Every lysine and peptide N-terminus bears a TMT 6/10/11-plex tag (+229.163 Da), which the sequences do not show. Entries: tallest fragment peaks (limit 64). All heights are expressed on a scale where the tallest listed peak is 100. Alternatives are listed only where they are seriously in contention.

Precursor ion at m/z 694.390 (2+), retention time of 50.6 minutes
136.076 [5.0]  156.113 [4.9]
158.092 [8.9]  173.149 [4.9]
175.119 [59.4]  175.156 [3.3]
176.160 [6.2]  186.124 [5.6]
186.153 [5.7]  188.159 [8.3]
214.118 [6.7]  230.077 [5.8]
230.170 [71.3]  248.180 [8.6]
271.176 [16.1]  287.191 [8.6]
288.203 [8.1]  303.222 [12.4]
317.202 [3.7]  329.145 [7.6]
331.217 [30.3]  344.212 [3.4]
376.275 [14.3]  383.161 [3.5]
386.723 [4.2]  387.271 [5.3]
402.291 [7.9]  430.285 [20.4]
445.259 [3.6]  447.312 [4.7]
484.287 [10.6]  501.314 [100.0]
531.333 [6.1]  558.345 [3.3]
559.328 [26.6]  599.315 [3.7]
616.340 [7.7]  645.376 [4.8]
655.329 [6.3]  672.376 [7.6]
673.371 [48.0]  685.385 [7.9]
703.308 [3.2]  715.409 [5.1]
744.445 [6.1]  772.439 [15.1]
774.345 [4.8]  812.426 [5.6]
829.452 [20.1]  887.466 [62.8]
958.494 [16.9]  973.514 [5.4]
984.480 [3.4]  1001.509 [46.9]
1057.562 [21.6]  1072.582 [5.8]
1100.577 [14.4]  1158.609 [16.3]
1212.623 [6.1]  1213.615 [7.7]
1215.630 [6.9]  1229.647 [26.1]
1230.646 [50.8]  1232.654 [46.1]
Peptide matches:
#1 TVENVDNVLR	99%
Molecular formula: C56[13C]4H103N16[15N]O20
Calculated monoisotopic mass: 1386.7670 Da
Intensity explained: 72%
Bonds covered: 9 of 9
Observed mass: 1386.765 Da
Residues the ladder does not order: none
Peak identities:
175.119 y1
288.203 y2
387.271 y3
501.314 y4
616.340 y5
715.409 y6
829.452 y7
958.494 y8
1057.562 y9
331.217 b1
430.285 b2
559.328 b3
673.371 b4
772.439 b5
887.466 b6
1001.509 b7
1100.577 b8
158.092 y1-17
271.176 y2-17
484.287 y4-17
599.315 y5-17
812.426 y7-17
984.480 b7-17
303.222 a1
402.291 a2
531.333 a3
645.376 a4
744.445 a5
973.514 a7
1072.582 a8
685.385 prec-18^2+
186.124 int. NV-28
214.118 int. NV
230.077 int. DN
329.145 int. NVD
230.170 intact tag

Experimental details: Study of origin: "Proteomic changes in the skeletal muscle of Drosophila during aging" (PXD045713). Sampled organism(s): Drosophila melanogaster. Conditions of this sample: run type: fraction series; strain: w1118; material: thorax (skeletal muscle), male; mixed conditions: age 1 week and 8 weeks; fraction: 8. Proteins were proteolysed with trypsin. Fragment spectra were generated by HCD and measured on Orbitrap Fusion.